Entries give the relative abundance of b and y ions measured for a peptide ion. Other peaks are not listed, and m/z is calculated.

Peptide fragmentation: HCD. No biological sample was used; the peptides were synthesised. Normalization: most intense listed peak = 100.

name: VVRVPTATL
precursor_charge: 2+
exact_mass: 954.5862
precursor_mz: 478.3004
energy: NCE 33
mz: [723.451, 233.150, 132.102, 652.414, 824.499, 355.245, 454.314, 757.457, 412.753, 326.711, 856.525, 276.187, 199.144, 362.229, 502.287, 551.366, 601.356]
I: [100, 53, 42, 40, 40, 20, 19, 15, 7, 6, 5, 5, 4, 3, 3, 3, 1]
assignment: ["b7", "y2", "y1", "b6", "b8", "b3", "b4", "y7", "b8++", "b6++", "y8", "b5++", "b2", "b7++", "y5", "b5", "y6"]

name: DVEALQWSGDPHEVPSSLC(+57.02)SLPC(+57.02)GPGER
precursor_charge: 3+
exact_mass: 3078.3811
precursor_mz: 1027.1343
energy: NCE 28
mz: [772.341, 415.182, 989.959, 1516.688, 1212.539, 344.145, 528.266, 1119.499, 215.103, 758.848, 1132.487, 386.674, 1276.568, 972.457, 656.325, 1333.110, 1075.983, 842.404, 175.119, 1563.707, 885.425, 1368.629, 515.257, 1332.604, 1615.757, 929.436, 675.288, 941.433, 974.458, 808.382]
I: [100, 74, 74, 51, 42, 37, 33, 24, 23, 21, 21, 20, 19, 16, 15, 14, 14, 13, 12, 11, 11, 11, 10, 8, 7, 6, 6, 6, 4, 4]
assignment: ["y7", "b4", "y18++", "y14", "y22++", "b3", "b5", "y21++", "b2", "y14++", "y10", "y7++", "y23++", "y9", "b6", "y24++", "y20++", "b7", "y1", "b14", "y8", "y25++", "y5", "y12", "y15", "b8", "y6", "y17++", "b18++", "y15++"]

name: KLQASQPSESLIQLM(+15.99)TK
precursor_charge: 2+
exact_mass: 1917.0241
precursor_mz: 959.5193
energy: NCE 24
mz: [1262.666, 656.373, 395.196, 636.339, 1282.700, 508.280, 949.539, 441.282, 1477.757, 528.314, 370.245, 838.930, 1410.759, 1390.725, 248.160, 1548.794, 895.472, 1169.616, 969.500, 1523.843, 749.423, 762.425, 705.883, 1078.581, 1165.613, 1056.532, 1670.878, 886.467, 147.113, 1676.852, 840.457, 242.186, 862.507]
I: [100, 83, 26, 24, 22, 17, 16, 16, 15, 13, 13, 13, 12, 12, 11, 11, 10, 10, 10, 9, 9, 7, 7, 4, 4, 4, 4, 4, 4, 4, 3, 3, 3]
assignment: ["y11", "b6", "y3", "y5", "b12", "y4", "y8", "b4", "y13", "b5", "b3", "y15++", "b13", "y12", "y2", "y14", "y16++", "b11", "b9", "b14", "y6", "b14++", "b13++", "y9", "y10", "b10", "b15", "b16++", "y1", "y15", "b8", "b2", "y7"]

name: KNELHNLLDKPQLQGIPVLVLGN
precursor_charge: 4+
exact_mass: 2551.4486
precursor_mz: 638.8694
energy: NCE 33
mz: [921.515, 1019.576, 133.061, 190.082, 614.679, 864.973, 303.166, 1076.118, 576.985, 647.030, 836.462, 1077.569, 622.331, 849.458, 962.542, 970.042, 1125.652, 772.433, 425.233, 485.272, 680.053, 481.775, 402.235, 368.690, 614.387, 557.977, 539.288, 372.188, 603.336, 715.891, 515.291]
I: [100, 65, 59, 51, 47, 30, 29, 22, 20, 17, 10, 8, 7, 7, 6, 5, 5, 5, 4, 4, 4, 4, 4, 4, 3, 3, 2, 2, 2, 2, 1]
assignment: ["b16++", "b18++", "y1", "y2", "b16+++", "b15++", "y3", "b19++", "b15+++", "b17+++", "b14++", "b9", "b5", "b7", "b8", "b17++", "b20++", "b13++", "b7++", "b4", "b18+++", "b8++", "y4", "b6++", "y6", "b14+++", "b9++", "b3", "b10++", "b12++", "b13+++"]

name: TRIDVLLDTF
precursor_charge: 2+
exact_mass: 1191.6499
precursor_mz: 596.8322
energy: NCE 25
mz: [926.531, 811.504, 698.420, 267.134, 166.086, 514.293, 1027.578, 585.336, 463.769, 406.255, 382.161, 486.267, 349.713, 495.245, 608.329, 258.156, 371.240]
I: [100, 90, 81, 53, 47, 43, 40, 30, 17, 12, 11, 8, 6, 5, 4, 2, 1]
assignment: ["b8", "b7", "b6", "y2", "y1", "b9++", "b9", "b5", "b8++", "b7++", "y3", "b4", "b6++", "y4", "y5", "b2", "b3"]

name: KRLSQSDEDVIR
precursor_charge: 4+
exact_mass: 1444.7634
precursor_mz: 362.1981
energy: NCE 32
mz: [288.203, 175.119, 387.271, 408.222, 502.298, 815.437, 613.378, 530.257, 243.163, 472.743, 285.203, 485.319, 700.410, 194.139, 398.287, 944.480, 307.193, 631.341]
I: [100, 63, 32, 23, 14, 9, 9, 6, 5, 5, 4, 4, 3, 2, 2, 2, 2, 1]
assignment: ["y2", "y1", "y3", "b7++", "y4", "b7", "b5", "b9++", "b4++", "b8++", "b2", "b4", "b6", "y3++", "b3", "b8", "b5++", "y5"]

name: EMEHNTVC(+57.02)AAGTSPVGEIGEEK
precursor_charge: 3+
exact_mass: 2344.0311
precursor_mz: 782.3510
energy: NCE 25
mz: [957.489, 1044.521, 479.248, 1202.590, 761.368, 536.713, 841.351, 600.742, 261.090, 462.219, 1143.456, 1072.419, 572.232, 522.764, 1145.568, 1001.382, 575.304, 1108.502, 147.113, 276.155, 651.266, 501.194, 1200.477, 1099.970, 742.282, 694.782, 1301.525, 1273.627]
I: [100, 41, 34, 24, 21, 18, 14, 14, 14, 12, 12, 9, 9, 9, 8, 7, 7, 7, 6, 6, 6, 6, 5, 5, 4, 4, 4, 4]
assignment: ["y9", "y10", "y9++", "y12", "y7", "b9++", "b7", "b11++", "b2", "y4", "b10", "b9", "b10++", "y10++", "y11", "b8", "y5", "y21++", "y1", "y2", "b12++", "b8++", "b11", "b21++", "b6", "b13++", "b12", "y13"]

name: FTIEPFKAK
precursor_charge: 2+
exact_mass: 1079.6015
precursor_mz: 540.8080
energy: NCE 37
mz: [590.366, 249.123, 346.245, 719.409, 832.493, 218.150, 493.313, 147.113, 933.540, 295.687, 467.274, 362.207, 491.250, 416.750, 588.303, 360.208]
I: [100, 41, 28, 21, 20, 14, 11, 10, 9, 8, 2, 1, 1, 1, 1, 1]
assignment: ["y5", "b2", "y3", "y6", "y7", "y2", "y4", "y1", "y8", "y5++", "y8++", "b3", "b4", "y7++", "b5", "y6++"]

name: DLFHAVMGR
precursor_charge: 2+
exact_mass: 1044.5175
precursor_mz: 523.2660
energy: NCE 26
mz: [335.676, 533.286, 409.211, 670.345, 175.119, 229.118, 462.249, 513.246, 376.187, 465.753, 584.283, 363.181, 232.140]
I: [100, 90, 80, 52, 52, 47, 37, 29, 27, 18, 18, 15, 8]
assignment: ["y6++", "y5", "y7++", "y6", "y1", "b2", "y4", "b4", "b3", "y8++", "b5", "y3", "y2"]

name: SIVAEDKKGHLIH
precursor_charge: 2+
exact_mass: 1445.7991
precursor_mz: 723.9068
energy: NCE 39
mz: [156.077, 201.123, 300.192, 269.161, 576.325, 1147.622, 947.542, 704.420, 832.515, 382.245, 1246.690, 519.304, 371.229, 574.315, 1076.585, 623.849, 1178.653, 474.275, 1291.737, 1065.569, 500.271, 928.510, 416.761, 538.796]
I: [100, 63, 20, 19, 8, 7, 6, 6, 5, 5, 5, 4, 4, 3, 3, 2, 2, 2, 2, 1, 1, 1, 1, 1]
assignment: ["y1", "b2", "b3", "y2", "y5", "y10", "y8", "y6", "y7", "y3", "y11", "y4", "b4", "y10++", "y9", "y11++", "b11", "y8++", "b12", "b10", "b5", "b9", "y7++", "y9++"]

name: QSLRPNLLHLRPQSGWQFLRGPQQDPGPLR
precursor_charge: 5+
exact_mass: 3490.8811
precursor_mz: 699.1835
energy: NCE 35
mz: [539.330, 942.521, 696.379, 175.119, 857.454, 442.277, 740.905, 849.482, 270.169, 809.463, 667.370, 804.934, 385.256, 671.369, 904.165, 922.547, 782.416, 628.683, 654.357, 405.235, 811.768, 216.098, 926.484, 985.193, 1007.527, 910.474, 820.971, 530.307, 610.828, 348.693, 288.203, 664.899, 720.392, 504.267, 193.132]
I: [100, 12, 10, 10, 9, 7, 7, 6, 5, 4, 4, 4, 4, 3, 3, 3, 2, 2, 2, 2, 2, 2, 2, 2, 2, 1, 1, 1, 1, 1, 1, 1, 1, 1, 1]
assignment: ["y5", "b16++", "b6", "y1", "y22+++", "y4", "y13++", "b15++", "y5++", "b7", "y12++", "y14++", "y3", "b17+++", "b23+++", "b8", "y7", "b16+++", "y6", "b7++", "y21+++", "b2", "y16++", "b25+++", "y9", "y8", "b14++", "b9++", "y11++", "b6++", "y2", "b11++", "b18+++", "y9++", "y3++"]

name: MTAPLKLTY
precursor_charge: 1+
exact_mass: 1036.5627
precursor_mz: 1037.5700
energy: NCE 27
mz: [755.448, 734.445, 856.496, 524.308, 642.364, 805.482, 514.269, 401.185, 304.133, 637.392, 906.529, 283.129, 233.095]
I: [100, 71, 46, 33, 21, 16, 16, 12, 4, 2, 2, 2, 1]
assignment: ["b7", "y6", "b8", "y4", "b6", "y7", "b5", "b4", "b3", "y5", "y8", "y2", "b2"]

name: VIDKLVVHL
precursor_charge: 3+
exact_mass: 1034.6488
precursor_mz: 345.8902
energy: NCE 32
mz: [269.161, 368.229, 580.382, 467.298, 456.282, 823.504, 213.160, 412.255, 354.742, 708.477, 132.102, 569.366, 668.434, 328.187]
I: [100, 30, 26, 22, 12, 11, 10, 8, 7, 7, 6, 5, 4, 3]
assignment: ["y2", "y3", "y5", "y4", "b4", "y7", "b2", "y7++", "y6++", "y6", "y1", "b5", "b6", "b3"]